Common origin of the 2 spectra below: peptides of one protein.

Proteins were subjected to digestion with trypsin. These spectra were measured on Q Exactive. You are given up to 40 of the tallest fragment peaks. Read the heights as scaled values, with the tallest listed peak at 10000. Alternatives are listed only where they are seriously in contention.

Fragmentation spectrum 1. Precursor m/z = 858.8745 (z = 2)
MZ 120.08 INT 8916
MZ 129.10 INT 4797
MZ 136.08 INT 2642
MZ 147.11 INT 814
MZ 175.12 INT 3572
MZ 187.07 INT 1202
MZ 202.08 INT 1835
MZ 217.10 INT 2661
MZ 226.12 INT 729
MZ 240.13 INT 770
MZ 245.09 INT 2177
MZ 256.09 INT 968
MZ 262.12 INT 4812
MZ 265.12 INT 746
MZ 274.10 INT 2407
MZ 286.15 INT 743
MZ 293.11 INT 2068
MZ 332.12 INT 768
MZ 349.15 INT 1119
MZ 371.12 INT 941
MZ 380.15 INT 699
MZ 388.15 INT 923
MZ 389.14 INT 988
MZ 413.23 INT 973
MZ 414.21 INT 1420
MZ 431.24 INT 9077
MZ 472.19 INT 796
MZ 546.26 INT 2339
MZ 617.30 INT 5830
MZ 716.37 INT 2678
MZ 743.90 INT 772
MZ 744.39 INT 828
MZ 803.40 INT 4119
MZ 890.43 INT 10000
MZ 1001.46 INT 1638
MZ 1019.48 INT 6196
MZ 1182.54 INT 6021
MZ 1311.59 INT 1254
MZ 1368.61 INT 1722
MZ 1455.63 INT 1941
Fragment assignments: 120.08 (immonium F) | 136.08 (immonium Y) | 175.12 (y1) | 187.07 (int. GE) | 202.08 (int. NS) | 245.09 (b2-NH3) | 256.09 (int. SGE-H2O) | 262.12 (b2) | 265.12 (int. EY-CO) | 274.10 (int. SGE) | 286.15 (y2-NH3) | 293.11 (int. EY) | 332.12 (b3-NH3) | 349.15 (b3) | 388.15 (int. NSGE) | 389.14 (b4-NH3) | 413.23 (y3-H2O) | 414.21 (y3-NH3) | 431.24 (y3) | 546.26 (y4) | 617.30 (y5) | 716.37 (y6) | 803.40 (y7) | 890.43 (y8) | 1001.46 (y9-H2O) | 1019.48 (y9) | 1182.54 (y10) | 1311.59 (y11) | 1368.61 (y12) | 1455.63 (y13)
Leading candidate: FNSGEYESSVADQQR (near certain)

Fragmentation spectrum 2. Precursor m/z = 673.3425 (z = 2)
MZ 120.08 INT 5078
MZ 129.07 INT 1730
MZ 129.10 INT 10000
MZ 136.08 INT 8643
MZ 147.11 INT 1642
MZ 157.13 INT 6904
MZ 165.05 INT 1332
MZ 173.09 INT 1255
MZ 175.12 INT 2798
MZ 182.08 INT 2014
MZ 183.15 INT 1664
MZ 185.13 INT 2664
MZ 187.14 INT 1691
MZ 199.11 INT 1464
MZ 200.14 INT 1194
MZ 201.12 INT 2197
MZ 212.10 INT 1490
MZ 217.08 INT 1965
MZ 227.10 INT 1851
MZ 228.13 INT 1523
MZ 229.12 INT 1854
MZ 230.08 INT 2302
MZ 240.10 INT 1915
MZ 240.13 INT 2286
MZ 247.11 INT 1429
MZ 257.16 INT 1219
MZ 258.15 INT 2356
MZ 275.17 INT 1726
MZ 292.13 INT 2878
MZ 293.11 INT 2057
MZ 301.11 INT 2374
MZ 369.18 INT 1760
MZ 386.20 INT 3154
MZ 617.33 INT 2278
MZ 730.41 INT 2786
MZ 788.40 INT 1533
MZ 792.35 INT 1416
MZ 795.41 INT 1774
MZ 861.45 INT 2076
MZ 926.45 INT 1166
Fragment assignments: 129.10 (y1-H2O) | 147.11 (y1) | 157.13 (a2) | 185.13 (b2) | 257.16 (y2-H2O) | 258.15 (y2-NH3) | 275.17 (y2) | 301.11 (int. DNA) | 386.20 (y3-H2O) | 617.33 (y5) | 730.41 (y6) | 861.45 (y7)
Leading candidate: ALDNAMLNVEQK (near certain)

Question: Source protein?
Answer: Alpha-1,4 glucan phosphorylase (AA0117_g8473, A0A177DKS6, Alternaria alternata).

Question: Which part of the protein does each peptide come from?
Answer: ALDNAMLNVEQK (142-153), FNSGEYESSVADQQR (310-324).

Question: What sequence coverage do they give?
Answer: Residue count: 27 covered of 885 total (3%).